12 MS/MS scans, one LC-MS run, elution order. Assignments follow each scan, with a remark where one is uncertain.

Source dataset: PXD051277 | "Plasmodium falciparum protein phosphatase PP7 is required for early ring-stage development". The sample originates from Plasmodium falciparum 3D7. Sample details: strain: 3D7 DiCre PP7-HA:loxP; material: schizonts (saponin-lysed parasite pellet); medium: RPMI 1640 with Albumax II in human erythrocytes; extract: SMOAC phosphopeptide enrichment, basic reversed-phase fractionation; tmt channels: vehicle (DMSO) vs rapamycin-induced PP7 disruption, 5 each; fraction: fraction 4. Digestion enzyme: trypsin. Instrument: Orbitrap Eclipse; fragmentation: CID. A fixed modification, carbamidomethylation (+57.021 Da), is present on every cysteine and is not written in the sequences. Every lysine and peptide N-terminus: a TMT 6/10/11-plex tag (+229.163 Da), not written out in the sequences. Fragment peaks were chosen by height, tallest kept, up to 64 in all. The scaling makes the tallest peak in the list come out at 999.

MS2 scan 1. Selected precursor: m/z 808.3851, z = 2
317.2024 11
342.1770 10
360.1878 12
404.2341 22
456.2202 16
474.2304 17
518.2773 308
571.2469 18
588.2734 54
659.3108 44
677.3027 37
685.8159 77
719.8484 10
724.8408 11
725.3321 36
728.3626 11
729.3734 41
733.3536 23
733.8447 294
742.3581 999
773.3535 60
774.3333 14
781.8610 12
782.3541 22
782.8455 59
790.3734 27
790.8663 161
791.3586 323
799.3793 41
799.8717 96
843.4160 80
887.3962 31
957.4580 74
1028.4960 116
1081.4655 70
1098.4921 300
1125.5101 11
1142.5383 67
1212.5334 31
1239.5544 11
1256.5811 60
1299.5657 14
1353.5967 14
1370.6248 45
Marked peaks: y3 +NLN 360.19 | y4 +N 474.23 | y5 +N 588.27 | y6 +A 659.31 | y7 +N 773.35 | y8 +N 887.40 | y10 +PN 1098.49 | y11 +N 1212.53 | y12 +S 1299.57 | b1 +S 317.20 | b2 +S 404.23 | b3 +N 518.28 | b5 +PN 729.37 | b6 +N 843.42 | b7 +N 957.46 | b8 +A 1028.50 | b9 +N 1142.54 | b10 +N 1256.58 | b11 +N 1370.62 | y3-H2O 342.18 | y4-H2O 456.22 | y5-NH3 571.25 | y10-NH3 1081.47 | b9-NH3 1125.51 | b10-NH3 1239.55 | b11-NH3 1353.60 | parent-H2O^2 799.38 | parent-NH3^2 799.87
Best hit: SSNPNNNANNNLN
Probability correct: 99%
Peptide ends: one end was not made by the enzyme

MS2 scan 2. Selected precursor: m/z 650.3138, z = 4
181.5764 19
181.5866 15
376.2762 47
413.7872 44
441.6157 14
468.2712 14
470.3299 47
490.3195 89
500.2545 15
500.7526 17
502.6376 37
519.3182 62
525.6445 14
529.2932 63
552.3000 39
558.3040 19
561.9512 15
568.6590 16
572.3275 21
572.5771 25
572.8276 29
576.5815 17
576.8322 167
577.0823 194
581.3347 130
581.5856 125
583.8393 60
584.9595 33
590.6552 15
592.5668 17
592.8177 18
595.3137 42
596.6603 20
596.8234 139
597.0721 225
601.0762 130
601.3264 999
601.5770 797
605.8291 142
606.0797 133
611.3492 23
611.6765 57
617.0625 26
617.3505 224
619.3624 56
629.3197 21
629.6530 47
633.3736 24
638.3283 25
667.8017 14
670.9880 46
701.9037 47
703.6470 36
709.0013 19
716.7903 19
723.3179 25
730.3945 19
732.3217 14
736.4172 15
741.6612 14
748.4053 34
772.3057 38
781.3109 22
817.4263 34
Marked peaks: y1 +K 376.28 | y2 +N 490.32 | y3 +E 619.36 | y4 +E 748.41 | y9^2 716.79 | y10^2 +E 781.31 | b4^2 519.32 | b5^2 +E 583.84 | b6^2 +V 633.37 | b7^2 +H 701.90 | b7^3 468.27 | b9^3 +S[Phospho]N 561.95 | b12^3 +S[Phospho]EE 703.65 | b13^3 +N 741.66 | y4-H2O 730.39 | y5-H3PO4 817.43 | y9-H3PO4^2 667.80 | y10-H3PO4^2 732.32 | y10-H2O^2 772.31 | b3-H3PO4^2 413.79 | b4-H3PO4^2 470.33 | b8-H3PO4^2 736.42
Best hit: RKT[Phospho]IEVHS[Phospho]NS[Phospho]EENK
Probability correct: 98%
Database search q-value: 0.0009

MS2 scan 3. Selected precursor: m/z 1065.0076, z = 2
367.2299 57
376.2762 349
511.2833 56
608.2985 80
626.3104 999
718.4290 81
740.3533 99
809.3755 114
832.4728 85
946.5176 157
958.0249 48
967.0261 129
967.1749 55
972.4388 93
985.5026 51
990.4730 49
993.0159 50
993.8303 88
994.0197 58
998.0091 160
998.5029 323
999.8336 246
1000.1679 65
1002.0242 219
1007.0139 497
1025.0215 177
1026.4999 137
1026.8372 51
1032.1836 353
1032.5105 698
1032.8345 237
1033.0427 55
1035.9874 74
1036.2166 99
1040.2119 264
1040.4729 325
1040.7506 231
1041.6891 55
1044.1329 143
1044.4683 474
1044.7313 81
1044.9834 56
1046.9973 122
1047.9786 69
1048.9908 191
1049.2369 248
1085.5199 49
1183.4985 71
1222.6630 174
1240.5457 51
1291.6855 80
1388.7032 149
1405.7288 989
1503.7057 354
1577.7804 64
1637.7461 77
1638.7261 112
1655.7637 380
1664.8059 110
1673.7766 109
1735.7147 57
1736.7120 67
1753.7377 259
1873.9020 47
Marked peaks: y1 +K 376.28 | y4 +NLD 718.43 | y5 +N 832.47 | y6 +N 946.52 | y8 +YI 1222.66 | y10 +NS[Phospho] 1503.71 | b1 +H 367.23 | b3 +SG 511.28 | b4 +N[Deamidated] 626.31 | b5 +N 740.35 | b8 +S[Phospho]YI 1183.50 | b12 1638.73 | b13 +D 1753.74 | y9-H3PO4 1291.69 | y10-H3PO4 1405.73 | y12-H3PO4 1577.78 | y13-H3PO4 1664.81 | b4-H2O 608.30 | b6-H3PO4 809.38 | b7-H3PO4 972.44 | b8-H3PO4 1085.52 | b13-H3PO4 1655.76 | b13-H2O 1735.71 | b13-NH3 1736.71
Best hit: HSGN[Deamidated]NS[Phospho]YINNNLDK
Probability correct: 90%

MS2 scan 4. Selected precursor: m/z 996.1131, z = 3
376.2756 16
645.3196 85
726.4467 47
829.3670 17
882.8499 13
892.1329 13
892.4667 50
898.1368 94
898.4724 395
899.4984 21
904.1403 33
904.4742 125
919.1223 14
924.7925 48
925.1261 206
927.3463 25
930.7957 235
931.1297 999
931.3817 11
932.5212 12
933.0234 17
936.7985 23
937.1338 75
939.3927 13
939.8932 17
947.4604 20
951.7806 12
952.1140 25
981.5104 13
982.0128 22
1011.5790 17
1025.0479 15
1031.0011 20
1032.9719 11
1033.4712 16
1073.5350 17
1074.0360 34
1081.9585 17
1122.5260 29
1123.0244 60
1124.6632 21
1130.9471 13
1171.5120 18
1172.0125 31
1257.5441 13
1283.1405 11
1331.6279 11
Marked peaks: y1 +K 376.28 | y4 +NHV 726.45 | y7 +IGD 1011.58 | y8 +I 1124.66 | y15^2 1171.51 | b3 +HYD 645.32 | b5 +S[Phospho]D 927.35 | b14^2 1130.95 | y13-H3PO4^2 981.51 | y15-H3PO4^2 1122.53 | b5-H3PO4 829.37 | b10-H3PO4^2 882.85 | b11-H3PO4^2 939.39 | b14-H3PO4^2 1081.96 | b11-H3PO4^2 13C 939.89 | y13-H3PO4^2 13C 982.01 | y15-H3PO4^2 13C 1123.02 | y15^2 13C 1172.01
Best hit: HYDS[Phospho]DKS[Phospho]S[Phospho]EDIIGDNHVK
Probability correct: 90%
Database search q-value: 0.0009

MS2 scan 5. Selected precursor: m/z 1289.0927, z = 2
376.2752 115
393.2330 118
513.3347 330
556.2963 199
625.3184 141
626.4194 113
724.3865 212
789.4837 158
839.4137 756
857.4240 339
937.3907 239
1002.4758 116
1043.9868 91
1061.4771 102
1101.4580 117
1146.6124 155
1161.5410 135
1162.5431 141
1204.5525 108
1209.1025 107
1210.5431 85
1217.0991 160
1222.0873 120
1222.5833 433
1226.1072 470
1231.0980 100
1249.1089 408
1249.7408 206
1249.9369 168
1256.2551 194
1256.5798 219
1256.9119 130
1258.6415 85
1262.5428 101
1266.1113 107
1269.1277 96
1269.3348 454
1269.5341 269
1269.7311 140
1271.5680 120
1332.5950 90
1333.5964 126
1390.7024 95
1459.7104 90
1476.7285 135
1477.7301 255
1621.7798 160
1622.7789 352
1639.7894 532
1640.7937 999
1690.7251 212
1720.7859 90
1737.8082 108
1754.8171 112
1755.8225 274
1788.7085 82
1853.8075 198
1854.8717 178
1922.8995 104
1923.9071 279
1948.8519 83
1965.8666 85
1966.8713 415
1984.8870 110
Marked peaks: y1 +K 376.28 | y2 +H 513.33 | y3 +I 626.42 | y4 +Y 789.48 | y7 +NNE 1146.61 | y10 +SNE 1476.73 | y11 +Y 1639.79 | y12 +D 1754.82 | b1 +Y 393.23 | b2 +Y 556.30 | b5 +S[Phospho]VD 937.39 | y10-NH3 1459.71 | y11-H2O 1621.78 | y11-NH3 1622.78 | y14-H3PO4 1922.90 | b3-H3PO4 625.32 | b4-H3PO4 724.39 | b5-H3PO4 839.41 | b6-H3PO4 1002.48 | b9-H3PO4 1332.60 | b14-H3PO4 1965.87 | b9-H3PO4 13C 1333.60 | y10 13C 1477.73 | y11 13C 1640.79 | y12 13C 1755.82 | y14-H3PO4 13C 1923.91 | b14-H3PO4 13C 1966.87
Best hit: YYS[Phospho]VDYSNENNEYIHK selected as M+1
Probability correct: 99%
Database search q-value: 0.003

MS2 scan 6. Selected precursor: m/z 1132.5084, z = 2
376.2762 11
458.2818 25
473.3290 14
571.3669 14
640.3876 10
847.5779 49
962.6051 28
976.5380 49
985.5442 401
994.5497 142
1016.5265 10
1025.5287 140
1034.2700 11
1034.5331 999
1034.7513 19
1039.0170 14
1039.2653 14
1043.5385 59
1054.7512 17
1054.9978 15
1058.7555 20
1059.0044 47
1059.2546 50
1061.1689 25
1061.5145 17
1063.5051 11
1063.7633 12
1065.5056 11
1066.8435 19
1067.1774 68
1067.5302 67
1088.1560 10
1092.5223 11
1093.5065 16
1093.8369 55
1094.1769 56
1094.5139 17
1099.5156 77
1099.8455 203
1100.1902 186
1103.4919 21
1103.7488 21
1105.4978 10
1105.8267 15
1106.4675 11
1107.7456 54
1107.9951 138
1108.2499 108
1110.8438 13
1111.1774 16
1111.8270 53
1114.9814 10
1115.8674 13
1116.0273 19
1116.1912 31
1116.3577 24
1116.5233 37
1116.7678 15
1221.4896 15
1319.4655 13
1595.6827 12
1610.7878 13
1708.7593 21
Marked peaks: y1 +K 376.28 | y3 +NK 847.58 | y4 +D 962.61 | b2 +ID 458.28 | b3 +I 571.37 | y9-H3PO4 1595.68 | y10-H3PO4 1708.76 | b4-H3PO4 640.39 | b9-H3PO4 1319.47
Best hit: IDIS[Phospho]S[Phospho]S[Phospho]DDDNKK
Probability correct: 80%

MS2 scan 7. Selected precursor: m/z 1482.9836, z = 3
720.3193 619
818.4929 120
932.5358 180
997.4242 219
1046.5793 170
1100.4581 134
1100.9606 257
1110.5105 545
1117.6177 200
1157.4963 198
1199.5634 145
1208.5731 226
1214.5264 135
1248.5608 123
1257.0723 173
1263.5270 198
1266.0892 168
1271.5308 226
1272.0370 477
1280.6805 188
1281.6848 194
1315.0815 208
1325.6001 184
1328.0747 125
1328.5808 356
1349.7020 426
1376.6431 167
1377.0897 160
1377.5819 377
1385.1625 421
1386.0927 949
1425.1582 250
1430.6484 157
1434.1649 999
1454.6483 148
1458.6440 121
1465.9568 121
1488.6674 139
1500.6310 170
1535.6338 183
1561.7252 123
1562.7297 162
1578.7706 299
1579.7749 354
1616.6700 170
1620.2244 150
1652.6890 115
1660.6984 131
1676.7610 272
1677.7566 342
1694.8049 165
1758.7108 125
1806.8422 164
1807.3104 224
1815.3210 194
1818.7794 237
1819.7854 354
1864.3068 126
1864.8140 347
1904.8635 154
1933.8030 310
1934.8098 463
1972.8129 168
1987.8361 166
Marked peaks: y5 818.49 | y6 +N 932.54 | y7 +N 1046.58 | y8 +A 1117.62 | y9 +Y 1280.68 | y12 +NDS[Phospho] 1676.76 | y14 +ID 1904.86 | y19^2 1257.07 | b4 720.32 | b6 +NY 997.42 | b7 +I 1110.51 | b9 +SQ 1325.60 | b10 +Y 1488.67 | b13 +TND 1818.78 | b14 +D 1933.80 | b16^2 +EH 1100.46 | b19^2 +IND 1271.53 | b20^2 +I 1328.07 | y10-H3PO4 1349.70 | y10-NH3 1430.65 | y12-H3PO4 1578.77 | y25-NH3^2 1616.67 | b21-NH3^2 1377.09 | b16^2 13C 1100.96 | b19^2 13C 1272.04 | y9 13C 1281.68 | b20^2 13C 1328.58 | b21-NH3^2 13C 1377.58 | y12-H3PO4 13C 1579.77 | y12 13C 1677.76 | b13 13C 1819.79 | b14 13C 1934.81
Best hit: CTNDNYISQYTNDDEHINDIDNDS[Phospho]YANNSNIQK selected as M+1
Probability correct: 70%
Alternative assignments: CTNDNYISQYTNDDEHIN[Deamidated]DIDNDS[Phospho]YANNSNIQK (25%)
Deamidation and a 13C precursor both add about 1 Da.

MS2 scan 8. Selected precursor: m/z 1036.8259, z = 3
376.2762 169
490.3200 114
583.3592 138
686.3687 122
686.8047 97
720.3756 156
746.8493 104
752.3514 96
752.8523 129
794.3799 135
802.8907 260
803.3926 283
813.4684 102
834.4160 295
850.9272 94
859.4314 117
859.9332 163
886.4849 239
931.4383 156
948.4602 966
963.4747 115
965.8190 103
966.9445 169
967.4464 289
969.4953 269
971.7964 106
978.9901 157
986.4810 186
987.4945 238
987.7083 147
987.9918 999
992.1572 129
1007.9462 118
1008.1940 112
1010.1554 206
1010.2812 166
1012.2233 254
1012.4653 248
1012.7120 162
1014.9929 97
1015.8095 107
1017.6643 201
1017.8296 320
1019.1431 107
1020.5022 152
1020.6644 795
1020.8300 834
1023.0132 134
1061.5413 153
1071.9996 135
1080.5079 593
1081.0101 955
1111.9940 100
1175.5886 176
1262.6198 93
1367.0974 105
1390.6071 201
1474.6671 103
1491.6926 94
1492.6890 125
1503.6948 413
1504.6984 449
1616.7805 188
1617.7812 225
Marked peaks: y1 +K 376.28 | y2 +N 490.32 | y4 +DD 720.38 | y5 +N 834.42 | y6 +N 948.46 | y7 +I 1061.54 | y8 +N 1175.59 | y9 +S 1262.62 | y11 +DN 1491.69 | y12^2 +L 802.89 | y13^2 +I 859.43 | b4 686.37 | b6 +SL 886.48 | b10 1390.61 | b11 +I 1503.69 | b12 +L 1616.78 | y6-NH3 931.44 | y11-NH3 1474.67 | y12-NH3^2 794.38 | y13-NH3^2 850.93 | y12^2 13C 803.39 | y13^2 13C 859.93 | y11 13C 1492.69 | b11 13C 1504.70 | b12 13C 1617.78
Best hit: DNINSLS[Phospho]SSYILDNSNINNDDNK selected as M+1
Probability correct: 30%
Alternative assignments: DNINSLSS[Phospho]SYILDNSNINNDDNK selected as M+1 (25%); DNINSLSSSY[Phospho]ILDNSNINNDDNK selected as M+1 (25%); DNINSLSSS[Phospho]YILDNSNINNDDNK selected as M+1 (15%)
Same sequence; the site is what is uncertain.

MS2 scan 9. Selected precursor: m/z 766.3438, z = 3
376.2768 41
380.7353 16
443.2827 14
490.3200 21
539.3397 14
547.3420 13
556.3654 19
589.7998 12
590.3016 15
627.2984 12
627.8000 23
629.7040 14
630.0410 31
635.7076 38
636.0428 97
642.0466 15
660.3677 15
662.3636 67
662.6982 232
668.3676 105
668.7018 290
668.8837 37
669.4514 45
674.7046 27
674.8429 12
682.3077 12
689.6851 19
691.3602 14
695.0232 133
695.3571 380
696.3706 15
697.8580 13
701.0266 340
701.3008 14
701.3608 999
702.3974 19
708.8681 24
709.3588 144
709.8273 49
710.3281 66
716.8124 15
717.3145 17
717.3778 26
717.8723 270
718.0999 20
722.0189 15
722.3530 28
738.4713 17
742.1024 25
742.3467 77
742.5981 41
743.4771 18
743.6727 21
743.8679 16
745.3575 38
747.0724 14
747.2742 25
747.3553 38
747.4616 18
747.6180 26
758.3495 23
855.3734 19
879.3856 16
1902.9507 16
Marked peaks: y1 +K 376.28 | y2 +N 490.32 | y4^2 +NR 380.74 | b2 +NV 443.28 | b3 +L 556.37 | b4 +L 669.45 | y9-H3PO4^2 682.31 | b3-NH3 539.34 | b5-H3PO4 738.47 | b12-H3PO4^2 855.37
Best hit: NVLLS[Phospho]S[Phospho]S[Phospho]S[Phospho]SLNRNK
Probability correct: 25%
Alternative assignments: NVLLS[Phospho]S[Phospho]S[Phospho]SS[Phospho]LNRNK (25%); NVLLS[Phospho]SS[Phospho]S[Phospho]S[Phospho]LNRNK (20%); NVLLS[Phospho]S[Phospho]SS[Phospho]S[Phospho]LNRNK (20%)
Same sequence; the site is what is uncertain.

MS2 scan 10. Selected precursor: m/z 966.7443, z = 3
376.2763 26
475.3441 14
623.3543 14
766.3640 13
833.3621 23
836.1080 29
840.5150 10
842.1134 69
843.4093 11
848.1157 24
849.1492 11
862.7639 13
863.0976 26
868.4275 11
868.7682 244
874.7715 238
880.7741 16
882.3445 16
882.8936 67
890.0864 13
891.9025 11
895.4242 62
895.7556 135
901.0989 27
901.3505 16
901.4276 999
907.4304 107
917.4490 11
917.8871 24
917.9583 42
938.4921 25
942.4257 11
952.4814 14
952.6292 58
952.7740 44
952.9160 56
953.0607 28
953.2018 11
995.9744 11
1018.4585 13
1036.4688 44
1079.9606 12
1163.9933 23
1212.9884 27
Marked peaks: y1 +K 376.28 | y2 +V 475.34 | y6 1036.47 | b4 766.36 | b11^2 882.34 | y6-H3PO4 938.49 | y6-H2O 1018.46 | b11-H3PO4^2 833.36 | b12-H3PO4^2 882.89 | b15-H3PO4^2 1079.96 | b17-H3PO4^2 1212.99
Best hit: EMFEYMS[Phospho]RGS[Phospho]RVS[Phospho]LNS[Phospho]VK
Probability correct: 45%
Alternative assignments: EMFEY[Phospho]MS[Phospho]RGSRVS[Phospho]LNS[Phospho]VK (25%); EMFEY[Phospho]MSRGS[Phospho]RVS[Phospho]LNS[Phospho]VK (15%)
Same sequence; the site is what is uncertain.

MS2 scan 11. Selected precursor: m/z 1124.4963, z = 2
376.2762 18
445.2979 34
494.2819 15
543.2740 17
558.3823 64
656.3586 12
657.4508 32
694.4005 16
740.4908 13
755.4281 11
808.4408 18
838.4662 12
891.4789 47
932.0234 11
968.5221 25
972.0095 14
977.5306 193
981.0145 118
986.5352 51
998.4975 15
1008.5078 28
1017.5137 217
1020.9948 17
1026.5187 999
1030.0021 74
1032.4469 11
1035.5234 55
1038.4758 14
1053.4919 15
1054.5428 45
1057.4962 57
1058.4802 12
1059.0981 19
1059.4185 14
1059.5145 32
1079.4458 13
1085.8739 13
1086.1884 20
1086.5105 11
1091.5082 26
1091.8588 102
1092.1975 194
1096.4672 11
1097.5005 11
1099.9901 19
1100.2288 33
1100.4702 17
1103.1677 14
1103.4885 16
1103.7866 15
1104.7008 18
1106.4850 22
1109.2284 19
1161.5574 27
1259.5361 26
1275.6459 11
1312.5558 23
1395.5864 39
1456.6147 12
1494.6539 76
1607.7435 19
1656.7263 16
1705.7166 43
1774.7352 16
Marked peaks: y1 +K 376.28 | y2 +S[Phospho] 543.27 | y3 +I 656.36 | y4 +V 755.43 | y6 +CT[Phospho] 1096.47 | y7 +Y 1259.54 | b2 +YT 494.28 | b4 +SL 694.40 | b5 +N 808.44 | b8 +T[Phospho]YC 1312.56 | b11 +T[Phospho]VI 1705.72 | y2-H3PO4 445.30 | y3-H3PO4 558.38 | y4-H3PO4 657.45 | y5-H3PO4 838.47 | y6-H3PO4 998.50 | y6-NH3 1079.45 | y7-H3PO4 1161.56 | y9-H3PO4 1456.61 | y11-H3PO4 1656.73 | b6-H3PO4 891.48 | b7-H3PO4 1054.54 | b9-H3PO4 1395.59 | b10-H3PO4 1494.65 | b11-H3PO4 1607.74 | b12-H3PO4 1774.74
Best hit: YTSLNT[Phospho]YCT[Phospho]VIS[Phospho]K
Probability correct: 99%
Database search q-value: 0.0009

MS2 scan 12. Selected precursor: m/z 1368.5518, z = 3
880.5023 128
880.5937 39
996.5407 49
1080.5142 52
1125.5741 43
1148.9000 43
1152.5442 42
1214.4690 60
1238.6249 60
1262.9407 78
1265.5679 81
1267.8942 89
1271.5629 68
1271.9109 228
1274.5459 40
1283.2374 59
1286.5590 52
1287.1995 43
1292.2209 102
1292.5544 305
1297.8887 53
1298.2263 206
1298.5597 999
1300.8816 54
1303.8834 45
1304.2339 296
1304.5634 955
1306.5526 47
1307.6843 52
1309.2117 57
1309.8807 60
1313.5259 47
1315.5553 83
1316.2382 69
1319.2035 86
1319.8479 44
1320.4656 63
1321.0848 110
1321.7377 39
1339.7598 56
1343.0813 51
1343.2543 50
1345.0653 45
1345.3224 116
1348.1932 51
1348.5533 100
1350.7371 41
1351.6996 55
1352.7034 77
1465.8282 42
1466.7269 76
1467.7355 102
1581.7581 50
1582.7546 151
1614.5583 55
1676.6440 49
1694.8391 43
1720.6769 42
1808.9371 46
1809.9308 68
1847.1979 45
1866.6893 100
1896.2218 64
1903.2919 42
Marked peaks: none
Best hit: not identified